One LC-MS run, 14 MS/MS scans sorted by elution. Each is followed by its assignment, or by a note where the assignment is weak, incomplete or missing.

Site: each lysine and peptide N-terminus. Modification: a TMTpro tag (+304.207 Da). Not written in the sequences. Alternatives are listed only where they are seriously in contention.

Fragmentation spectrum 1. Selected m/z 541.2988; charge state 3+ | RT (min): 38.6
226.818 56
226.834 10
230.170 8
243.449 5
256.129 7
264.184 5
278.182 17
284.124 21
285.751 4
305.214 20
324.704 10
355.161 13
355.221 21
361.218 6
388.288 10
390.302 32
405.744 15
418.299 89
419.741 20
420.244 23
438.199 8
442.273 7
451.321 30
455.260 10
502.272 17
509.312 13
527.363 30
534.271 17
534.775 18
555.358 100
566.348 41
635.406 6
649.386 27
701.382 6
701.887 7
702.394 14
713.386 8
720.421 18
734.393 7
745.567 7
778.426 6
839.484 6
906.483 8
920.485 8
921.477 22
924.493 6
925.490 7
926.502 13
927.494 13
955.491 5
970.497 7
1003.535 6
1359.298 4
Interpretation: IHPGEAM[Oxidation]DK (secure)
Modified residues: oxidation on M7
Calculated monoisotopic mass: 1620.8791 Da
Matched intensity: 63%
Precursor neutral mass: 1620.875 Da
Fragment ions: 451.32: y1+, 566.35: y2+, 713.39: y3+, 534.27: y7++, 418.30: b1+, 555.36: b2+, 278.18: b2++, 355.22: b4++, 419.74: b5++, 455.26: b6++, 649.39: y3-CH4SO+, 720.42: y4-CH4SO+, 906.48: y6-CH4SO+, 1003.54: y7-CH4SO+, 502.27: y7-CH4SO++, 390.30: a1+, 527.36: a2+, 284.12: PGE internal, 355.16: PGEA internal, 305.21: whole tag, 534.78: y7++ isotope

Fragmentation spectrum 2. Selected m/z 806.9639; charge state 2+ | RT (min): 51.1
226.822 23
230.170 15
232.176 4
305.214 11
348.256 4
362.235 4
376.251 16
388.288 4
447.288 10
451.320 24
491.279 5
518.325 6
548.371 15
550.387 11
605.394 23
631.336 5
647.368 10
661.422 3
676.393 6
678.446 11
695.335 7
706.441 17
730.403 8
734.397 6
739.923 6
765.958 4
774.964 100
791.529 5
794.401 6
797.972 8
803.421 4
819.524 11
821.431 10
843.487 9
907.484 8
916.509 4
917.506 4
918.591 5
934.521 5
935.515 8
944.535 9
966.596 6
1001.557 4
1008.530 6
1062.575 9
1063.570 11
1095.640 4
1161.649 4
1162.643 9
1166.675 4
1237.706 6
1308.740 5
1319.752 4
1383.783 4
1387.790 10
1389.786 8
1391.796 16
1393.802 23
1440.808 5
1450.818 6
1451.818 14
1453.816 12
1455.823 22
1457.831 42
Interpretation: GEGM[Oxidation]VLTGPK (secure)
Modified residues: oxidation on M4
Calculated monoisotopic mass: 1611.9151 Da
Matched intensity: 40%
Precursor neutral mass: 1611.913 Da
Fragment ions: 451.32: y1+, 548.37: y2+, 605.39: y3+, 706.44: y4+, 819.52: y5+, 918.59: y6+, 362.24: b1+, 491.28: b2+, 695.34: b4+, 794.40: b5+, 907.48: b6+, 1008.53: b7+, 631.34: b4-CH4SO+, 730.40: b5-CH4SO+, 843.49: b6-CH4SO+, 944.54: b7-CH4SO+, 1001.56: b8-CH4SO+, 774.96: precursor-CH4SO++, 305.21: whole tag
Probable co-eluting peptide: AAAESSIQVK (2+), giving 447.29: b2+, 518.33: b3+, 550.39: y2+, 647.37: b4+, 678.45: y3+, 734.40: b5+, 791.53: y4+, 821.43: b6+, 1062.58: b8+

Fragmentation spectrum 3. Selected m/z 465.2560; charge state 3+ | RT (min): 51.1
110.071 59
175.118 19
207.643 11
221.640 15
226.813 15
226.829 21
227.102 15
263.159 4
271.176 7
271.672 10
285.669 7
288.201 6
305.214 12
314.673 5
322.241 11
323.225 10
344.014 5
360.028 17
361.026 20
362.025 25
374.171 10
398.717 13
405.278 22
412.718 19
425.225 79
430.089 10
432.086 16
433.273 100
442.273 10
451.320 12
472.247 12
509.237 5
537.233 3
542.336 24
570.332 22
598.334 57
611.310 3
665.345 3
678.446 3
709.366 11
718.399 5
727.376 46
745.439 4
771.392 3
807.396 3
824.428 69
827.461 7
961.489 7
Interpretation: QHPEFYLR (secure)
Modified residues: only the fixed ones
Calculated monoisotopic mass: 1392.7475 Da
Matched intensity: 62%
Precursor neutral mass: 1392.746 Da
Fragment ions: 175.12: y1+, 288.20: y2+, 598.33: y4+, 727.38: y5+, 824.43: y6+, 412.72: y6++, 961.49: y7+, 433.27: b1+, 570.33: b2+, 285.67: b2++, 398.72: b4++, 472.25: b5++, 271.18: y2-NH3+, 709.37: y5-H2O+, 807.40: y6-NH3+, 405.28: a1+, 542.34: a2+, 227.10: PE internal, 374.17: PEF internal, 537.23: PEFY internal, 110.07: Imm-H, 305.21: whole tag

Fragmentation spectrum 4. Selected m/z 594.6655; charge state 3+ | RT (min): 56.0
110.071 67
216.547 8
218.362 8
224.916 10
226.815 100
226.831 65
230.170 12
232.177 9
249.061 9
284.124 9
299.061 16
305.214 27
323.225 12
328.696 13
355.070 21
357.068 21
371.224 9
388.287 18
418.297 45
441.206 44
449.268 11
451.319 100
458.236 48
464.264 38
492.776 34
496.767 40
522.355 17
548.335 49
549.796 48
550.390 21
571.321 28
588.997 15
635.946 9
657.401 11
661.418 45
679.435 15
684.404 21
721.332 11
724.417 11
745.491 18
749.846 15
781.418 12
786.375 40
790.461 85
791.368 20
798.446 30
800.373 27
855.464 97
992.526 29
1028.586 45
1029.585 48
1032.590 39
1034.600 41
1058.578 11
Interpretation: SGVLEHGNILPGER (secure)
Modified residues: only the fixed ones
Calculated monoisotopic mass: 1780.9756 Da
Matched intensity: 46%
Precursor neutral mass: 1780.975 Da
Fragment ions: 458.24: y4+, 571.32: y5+, 684.40: y6+, 798.45: y7+, 855.46: y8+, 992.53: y9+, 496.77: y9++, 449.27: b2+, 548.34: b3+, 661.42: b4+, 790.46: b5+, 464.26: b6++, 492.78: b7++, 549.80: b8++, 441.21: y4-NH3+, 781.42: y7-NH3+, 284.12: PGE internal, 110.07: Imm-H, 305.21: whole tag

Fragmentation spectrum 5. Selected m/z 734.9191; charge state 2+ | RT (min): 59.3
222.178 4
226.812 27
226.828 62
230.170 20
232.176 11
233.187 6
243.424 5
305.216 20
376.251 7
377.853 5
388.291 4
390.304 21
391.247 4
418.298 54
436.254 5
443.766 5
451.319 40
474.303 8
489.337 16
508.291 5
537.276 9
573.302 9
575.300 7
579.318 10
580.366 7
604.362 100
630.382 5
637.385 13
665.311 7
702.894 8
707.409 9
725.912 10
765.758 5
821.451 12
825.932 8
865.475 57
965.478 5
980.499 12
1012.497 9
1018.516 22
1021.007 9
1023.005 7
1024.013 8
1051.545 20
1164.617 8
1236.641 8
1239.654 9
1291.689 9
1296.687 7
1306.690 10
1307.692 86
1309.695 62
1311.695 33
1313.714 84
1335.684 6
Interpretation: LADMPGEK (secure)
Modified residues: only the fixed ones
Calculated monoisotopic mass: 1467.8252 Da
Matched intensity: 38%
Precursor neutral mass: 1467.824 Da
Fragment ions: 451.32: y1+, 580.37: y2+, 637.39: y3+, 865.48: y5+, 980.50: y6+, 1051.55: y7+, 418.30: b1+, 489.34: b2+, 604.36: b3+, 1018.52: b7+, 390.30: a1+, 725.91: precursor-H2O++, 305.22: whole tag

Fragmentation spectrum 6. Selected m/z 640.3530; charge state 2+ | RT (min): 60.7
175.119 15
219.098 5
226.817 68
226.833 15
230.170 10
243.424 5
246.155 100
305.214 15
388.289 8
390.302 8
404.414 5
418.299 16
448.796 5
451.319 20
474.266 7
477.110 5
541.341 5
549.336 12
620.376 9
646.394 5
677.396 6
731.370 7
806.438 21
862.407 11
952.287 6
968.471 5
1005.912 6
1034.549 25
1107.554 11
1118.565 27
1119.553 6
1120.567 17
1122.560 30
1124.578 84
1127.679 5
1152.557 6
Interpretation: LMAGELDAR (secure)
Modified residues: only the fixed ones
Calculated monoisotopic mass: 1278.6927 Da
Matched intensity: 41%
Precursor neutral mass: 1278.691 Da
Fragment ions: 175.12: y1+, 246.16: y2+, 474.27: y4+, 731.37: y7+, 862.41: y8+, 418.30: b1+, 549.34: b2+, 620.38: b3+, 677.40: b4+, 806.44: b5+, 1034.55: b7+, 390.30: a1+, 305.21: whole tag

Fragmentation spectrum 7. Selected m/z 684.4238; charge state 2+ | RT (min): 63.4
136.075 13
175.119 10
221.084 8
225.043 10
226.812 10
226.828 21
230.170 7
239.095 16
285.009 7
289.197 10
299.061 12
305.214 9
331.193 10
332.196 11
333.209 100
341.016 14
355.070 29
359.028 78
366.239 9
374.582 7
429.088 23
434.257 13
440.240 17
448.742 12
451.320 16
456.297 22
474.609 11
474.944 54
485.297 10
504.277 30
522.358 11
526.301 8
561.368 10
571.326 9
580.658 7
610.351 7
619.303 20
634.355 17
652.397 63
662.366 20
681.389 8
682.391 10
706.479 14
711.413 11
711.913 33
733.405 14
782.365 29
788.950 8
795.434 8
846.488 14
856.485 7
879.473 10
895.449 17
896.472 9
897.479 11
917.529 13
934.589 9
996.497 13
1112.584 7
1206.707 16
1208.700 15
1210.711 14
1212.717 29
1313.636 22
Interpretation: ELDALAK (probable)
Modified residues: only the fixed ones
Calculated monoisotopic mass: 1366.8317 Da
Matched intensity: 12%
Precursor neutral mass: 1366.833 Da
Fragment ions: 451.32: y1+, 522.36: y2+, 706.48: y4+, 934.59: y6+, 434.26: b1+, 662.37: b3+, 733.41: b4+, 846.49: b5+, 917.53: b6+, 305.21: whole tag

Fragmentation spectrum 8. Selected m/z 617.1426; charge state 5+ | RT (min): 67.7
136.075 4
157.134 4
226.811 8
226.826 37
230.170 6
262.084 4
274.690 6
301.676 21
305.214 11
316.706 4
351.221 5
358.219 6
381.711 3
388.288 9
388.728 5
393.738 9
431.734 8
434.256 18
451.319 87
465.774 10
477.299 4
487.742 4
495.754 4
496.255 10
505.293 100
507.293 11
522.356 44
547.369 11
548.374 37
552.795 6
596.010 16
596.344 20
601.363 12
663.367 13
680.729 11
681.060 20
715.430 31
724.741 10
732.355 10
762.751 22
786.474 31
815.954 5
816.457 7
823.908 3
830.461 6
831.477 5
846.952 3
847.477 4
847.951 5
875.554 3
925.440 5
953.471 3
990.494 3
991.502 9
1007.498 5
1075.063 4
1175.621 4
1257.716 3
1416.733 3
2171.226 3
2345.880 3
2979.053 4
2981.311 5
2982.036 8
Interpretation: EAPLAIELDHDKVM[Oxidation]NMQAK (uncertain); alternatively EAPLAIELDHDKVMNM[Oxidation]QAK (uncertain)
Precursor neutral mass: 3080.677 Da
Fragment ions under the best match: 451.32: y1+, 522.36: y2+, 434.26: b1+, 505.29: b2+, 715.43: b4+, 786.47: b5+, 680.73: b13+++, 1175.62: y15-NH3++, 477.30: a2+, 262.08: M[Oxidation]N internal, 305.21: whole tag, 681.06: b13+++ isotope

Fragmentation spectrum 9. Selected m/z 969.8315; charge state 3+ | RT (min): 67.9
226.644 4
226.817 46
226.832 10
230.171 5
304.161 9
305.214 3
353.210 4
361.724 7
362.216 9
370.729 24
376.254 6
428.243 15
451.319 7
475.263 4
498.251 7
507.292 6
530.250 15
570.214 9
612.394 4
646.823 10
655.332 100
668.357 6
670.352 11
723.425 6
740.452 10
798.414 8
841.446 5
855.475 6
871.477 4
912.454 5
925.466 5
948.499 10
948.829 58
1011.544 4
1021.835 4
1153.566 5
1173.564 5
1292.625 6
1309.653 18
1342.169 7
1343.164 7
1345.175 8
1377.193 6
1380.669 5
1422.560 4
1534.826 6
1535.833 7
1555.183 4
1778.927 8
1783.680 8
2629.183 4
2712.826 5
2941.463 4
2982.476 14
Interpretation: AMYQNM[Oxidation]LVVIDPNQDDQPALRR (probable)
Modified residues: oxidation on M6
Calculated monoisotopic mass: 2906.4703 Da
Matched intensity: 48%
Precursor neutral mass: 2906.473 Da
Fragment ions: 612.39: y5+, 740.45: y6+, 370.73: y6++, 855.48: y7+, 428.24: y7++, 1309.65: y11+, 655.33: y11++, 376.25: b1+, 507.29: b2+, 670.35: b3+, 798.41: b4+, 912.45: b5+, 723.43: y6-NH3+, 362.22: y6-NH3++, 1292.63: y11-NH3+, 646.82: y11-NH3++, 1534.83: b11-CH4SO+, 948.50: precursor-CH4SO+++, 570.21: PNQDD internal, 305.21: whole tag, 1535.83: b11-CH4SO+ isotope

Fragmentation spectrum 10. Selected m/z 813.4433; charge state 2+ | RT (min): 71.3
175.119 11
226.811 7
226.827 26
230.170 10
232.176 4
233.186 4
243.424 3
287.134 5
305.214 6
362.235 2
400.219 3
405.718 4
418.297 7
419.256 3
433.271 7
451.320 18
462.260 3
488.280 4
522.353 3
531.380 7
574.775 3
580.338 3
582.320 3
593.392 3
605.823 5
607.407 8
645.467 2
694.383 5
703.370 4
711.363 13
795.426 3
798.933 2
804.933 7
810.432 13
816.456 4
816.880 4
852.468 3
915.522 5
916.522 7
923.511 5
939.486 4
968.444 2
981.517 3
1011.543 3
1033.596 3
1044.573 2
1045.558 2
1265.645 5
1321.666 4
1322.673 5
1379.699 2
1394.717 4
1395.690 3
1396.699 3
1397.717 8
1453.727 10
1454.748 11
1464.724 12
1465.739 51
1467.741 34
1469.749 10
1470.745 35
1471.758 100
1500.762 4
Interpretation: GGYEVLSQALER (secure)
Modified residues: only the fixed ones
Calculated monoisotopic mass: 1624.8745 Da
Matched intensity: 16%
Precursor neutral mass: 1624.872 Da
Fragment ions: 175.12: y1+, 488.28: y4+, 703.37: y6+, 816.46: y7+, 915.52: y8+, 1044.57: y9+, 362.24: b1+, 419.26: b2+, 582.32: b3+, 711.36: b4+, 810.43: b5+, 923.51: b6+, 287.13: y2-NH3+, 400.22: y3-NH3+, 804.93: precursor-NH3++, 305.21: whole tag
Probable co-eluting peptide: QFNTGSQTADNYYASVYSVDQGVK (4+), giving 451.32: y1+, 580.34: b2+, 607.41: y3+, 694.38: b3+, 795.43: b4+, 939.49: b6+

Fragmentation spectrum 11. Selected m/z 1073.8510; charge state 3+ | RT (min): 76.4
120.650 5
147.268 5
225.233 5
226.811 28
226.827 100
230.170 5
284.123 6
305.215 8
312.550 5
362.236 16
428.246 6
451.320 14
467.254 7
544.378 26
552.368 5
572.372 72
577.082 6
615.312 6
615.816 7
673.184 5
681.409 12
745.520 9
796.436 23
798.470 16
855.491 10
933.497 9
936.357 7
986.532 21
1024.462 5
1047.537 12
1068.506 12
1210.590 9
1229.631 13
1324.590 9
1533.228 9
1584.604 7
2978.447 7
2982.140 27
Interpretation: GPIPEGMWGYDATAMQYNHDETK (secure)
Modified residues: only the fixed ones
Calculated monoisotopic mass: 3218.5298 Da
Matched intensity: 53%
Precursor neutral mass: 3218.531 Da
Fragment ions: 451.32: y1+, 552.37: y2+, 681.41: y3+, 796.44: y4+, 933.50: y5+, 467.25: y5++, 1047.54: y6+, 1210.59: y7+, 1024.46: y15++, 1324.59: y20++, 362.24: b1+, 572.37: b3+, 798.47: b5+, 855.49: b6+, 986.53: b7+, 1229.63: b9+, 544.38: a3+, 284.12: PEG internal, 305.22: whole tag

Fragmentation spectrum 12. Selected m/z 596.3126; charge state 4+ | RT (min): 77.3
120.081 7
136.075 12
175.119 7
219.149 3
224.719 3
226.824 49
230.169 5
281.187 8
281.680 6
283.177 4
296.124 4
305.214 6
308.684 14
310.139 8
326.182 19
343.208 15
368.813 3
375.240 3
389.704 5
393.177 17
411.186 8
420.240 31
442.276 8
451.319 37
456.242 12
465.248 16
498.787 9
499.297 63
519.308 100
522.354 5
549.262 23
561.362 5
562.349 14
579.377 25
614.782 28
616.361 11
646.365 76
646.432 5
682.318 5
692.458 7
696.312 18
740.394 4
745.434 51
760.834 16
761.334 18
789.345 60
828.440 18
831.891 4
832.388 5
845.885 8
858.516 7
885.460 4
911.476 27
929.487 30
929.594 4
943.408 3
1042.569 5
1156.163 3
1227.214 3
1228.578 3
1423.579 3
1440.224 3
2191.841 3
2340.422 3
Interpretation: SRDDFGDMYEGLLQK (secure)
Modified residues: only the fixed ones
Calculated monoisotopic mass: 2381.2182 Da
Matched intensity: 29%
Precursor neutral mass: 2381.221 Da
Fragment ions: 451.32: y1+, 579.38: y2+, 692.46: y3+, 389.70: b4++, 549.26: b7++, 614.78: b8++, 696.31: b9++, 760.83: b10++, 789.35: b11++, 845.89: b12++, 562.35: y2-NH3+, 281.68: y2-NH3++, 120.08: Imm-F, 136.08: Imm-Y, 305.21: whole tag, 761.33: b10++ isotope
Probable co-eluting peptide: DVPPDTIVFGVPAR (3+), giving 175.12: y1+, 343.21: y3+, 442.28: y4+, 499.30: y5+, 519.31: b2+, 616.36: b3+, 646.37: y6+, 745.43: y7+, 828.44: b5+, 858.52: y8+, 929.49: b6+, 1042.57: b7+

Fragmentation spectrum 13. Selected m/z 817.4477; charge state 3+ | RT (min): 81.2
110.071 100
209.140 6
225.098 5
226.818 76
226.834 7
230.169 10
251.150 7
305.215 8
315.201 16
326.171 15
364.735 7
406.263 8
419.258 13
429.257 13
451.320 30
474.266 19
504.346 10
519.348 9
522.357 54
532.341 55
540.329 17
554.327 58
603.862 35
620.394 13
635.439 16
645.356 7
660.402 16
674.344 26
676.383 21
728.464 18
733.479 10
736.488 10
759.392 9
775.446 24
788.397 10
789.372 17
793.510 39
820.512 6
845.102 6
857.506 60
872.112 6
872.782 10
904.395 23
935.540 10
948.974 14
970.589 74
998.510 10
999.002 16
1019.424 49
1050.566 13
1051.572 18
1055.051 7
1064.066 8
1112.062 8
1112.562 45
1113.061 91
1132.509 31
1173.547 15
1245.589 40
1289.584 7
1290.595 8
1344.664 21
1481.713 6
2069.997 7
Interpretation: NIPVELHVLLNDDAETPTR (secure)
Modified residues: only the fixed ones
Calculated monoisotopic mass: 2449.3137 Da
Matched intensity: 38%
Precursor neutral mass: 2449.321 Da
Fragment ions: 474.27: y4+, 674.34: y6+, 789.37: y7+, 904.40: y8+, 419.26: b1+, 532.34: b2+, 728.46: b4+, 857.51: b5+, 970.59: b6+, 554.33: b7++, 603.86: b8++, 660.40: b9++, 504.35: a2+, 326.17: PVE internal, 110.07: Imm-H, 305.22: whole tag

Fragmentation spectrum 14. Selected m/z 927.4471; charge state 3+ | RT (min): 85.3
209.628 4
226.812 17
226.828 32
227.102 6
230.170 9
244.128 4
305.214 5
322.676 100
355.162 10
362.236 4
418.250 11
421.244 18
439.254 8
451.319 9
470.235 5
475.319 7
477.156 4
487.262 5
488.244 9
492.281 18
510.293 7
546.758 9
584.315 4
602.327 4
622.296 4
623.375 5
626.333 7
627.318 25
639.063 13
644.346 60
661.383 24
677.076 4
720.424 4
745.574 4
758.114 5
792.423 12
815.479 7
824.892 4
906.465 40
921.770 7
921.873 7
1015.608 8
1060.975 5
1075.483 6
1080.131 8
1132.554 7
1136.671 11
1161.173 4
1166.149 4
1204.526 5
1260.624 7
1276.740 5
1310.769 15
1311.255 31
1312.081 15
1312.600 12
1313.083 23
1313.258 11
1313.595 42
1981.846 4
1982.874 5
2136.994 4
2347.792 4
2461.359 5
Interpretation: GLGEMNPEQLWETTMDPESRR (secure)
Modified residues: only the fixed ones
Calculated monoisotopic mass: 2779.3230 Da
Matched intensity: 47%
Precursor neutral mass: 2779.319 Da
Fragment ions: 418.25: y3+, 209.63: y3++, 644.35: y5+, 322.68: y5++, 546.76: y9++, 824.89: y13++, 362.24: b1+, 475.32: b2+, 661.38: b4+, 792.42: b5+, 906.47: b6+, 1132.55: b8+, 1260.62: b9+, 2136.99: b16+, 626.33: y5-H2O+, 627.32: y5-NH3+, 1075.48: y9-NH3+, 1204.53: y10-NH3+, 921.77: precursor-NH3+++, 227.10: PE internal, 355.16: PEQ internal, 470.24: PESR internal, 305.21: whole tag

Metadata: Proteins were cut into peptides with trypsin. Mass spectrometer used: Orbitrap Fusion Lumos.